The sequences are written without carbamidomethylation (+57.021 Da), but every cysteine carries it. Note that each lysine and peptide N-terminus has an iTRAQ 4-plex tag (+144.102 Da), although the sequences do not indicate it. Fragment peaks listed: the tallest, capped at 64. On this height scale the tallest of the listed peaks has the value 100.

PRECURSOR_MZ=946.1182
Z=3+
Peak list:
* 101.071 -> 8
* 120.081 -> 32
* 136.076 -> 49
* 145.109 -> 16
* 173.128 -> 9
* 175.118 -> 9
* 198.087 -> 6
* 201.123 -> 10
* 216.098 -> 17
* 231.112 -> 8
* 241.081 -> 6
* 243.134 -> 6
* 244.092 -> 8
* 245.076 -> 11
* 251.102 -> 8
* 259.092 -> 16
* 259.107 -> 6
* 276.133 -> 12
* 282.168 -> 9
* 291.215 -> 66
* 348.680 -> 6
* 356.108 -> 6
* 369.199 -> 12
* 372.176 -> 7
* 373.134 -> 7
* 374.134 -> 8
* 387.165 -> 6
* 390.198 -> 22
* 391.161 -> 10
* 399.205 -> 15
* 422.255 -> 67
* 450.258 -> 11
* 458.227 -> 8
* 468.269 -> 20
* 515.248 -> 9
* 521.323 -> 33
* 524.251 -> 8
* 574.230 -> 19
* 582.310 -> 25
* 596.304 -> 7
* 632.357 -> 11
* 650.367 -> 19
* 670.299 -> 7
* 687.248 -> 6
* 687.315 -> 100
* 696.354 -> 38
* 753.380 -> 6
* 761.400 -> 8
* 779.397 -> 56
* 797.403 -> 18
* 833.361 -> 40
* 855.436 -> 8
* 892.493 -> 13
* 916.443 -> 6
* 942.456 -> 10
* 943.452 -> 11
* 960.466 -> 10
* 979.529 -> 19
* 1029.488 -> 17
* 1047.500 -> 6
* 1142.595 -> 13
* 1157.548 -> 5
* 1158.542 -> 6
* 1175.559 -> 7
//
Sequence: HSVNNTYSQFQDEYSLEEVMK
Certainty: very strong
Modifications: only the fixed ones | Elemental formula: C118[13C]6H186N30[15N]2O42S | Precursor mass error: +2.2 ppm | Explained intensity: 70% | Cleavages seen: 16 of 20 | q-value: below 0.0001 | From protein: Sterol carrier protein 2 (Scp2, P32020) | Protein positions: 191-211 | Species: Mus musculus | Order not fixed by the main ion series: F10-E13, L16-E17
What each peak is: {"422.255": "y2", "291.215": "y1", "136.076": "immonium Y", "696.354": "b5", "521.323": "y3", "120.081": "immonium F", "582.310": "b4", "390.198": "b6-H2O 2+", "468.269": "b3", "979.529": "y7", "650.367": "y4", "797.403": "b6", "216.098": "int(NT)", "259.092": "int(EE)", "145.109": "whole tag", "399.205": "b6 2+", "1142.595": "y8", "892.493": "y6", "369.199": "b2", "276.133": "int(QF)", "450.258": "b3-H2O", "943.452": "b7-H2O isotope", "245.076": "int(DE)", "632.357": "y4-H2O", "942.456": "b7-H2O", "960.466": "b7", "391.161": "int(FQD)", "201.123": "int(SL)", "282.168": "b1", "515.248": "b8-H2O 2+", "173.128": "int(SL-CO)", "251.102": "int(YS)", "524.251": "b8 2+", "101.071": "immonium Q", "244.092": "int(QD)", "761.400": "y5-H2O", "1175.559": "b9", "372.176": "int(LEE)", "373.134": "int(QDE)", "348.680": "b5 2+", "1047.500": "b8", "198.087": "int(NT-H2O)", "1158.542": "b9-NH3", "243.134": "int(LE)", "241.081": "int(EE-H2O)", "1157.548": "b9-H2O"}

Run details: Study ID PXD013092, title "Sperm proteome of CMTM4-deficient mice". Origin (species): Mus musculus. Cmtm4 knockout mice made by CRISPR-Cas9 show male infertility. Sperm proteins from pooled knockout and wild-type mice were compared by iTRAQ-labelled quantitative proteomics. The sample: material: sperm; itraq mix: Cmtm4 knockout and wild type. The digesting enzyme was trypsin. The instrument in this experiment was Q Exactive.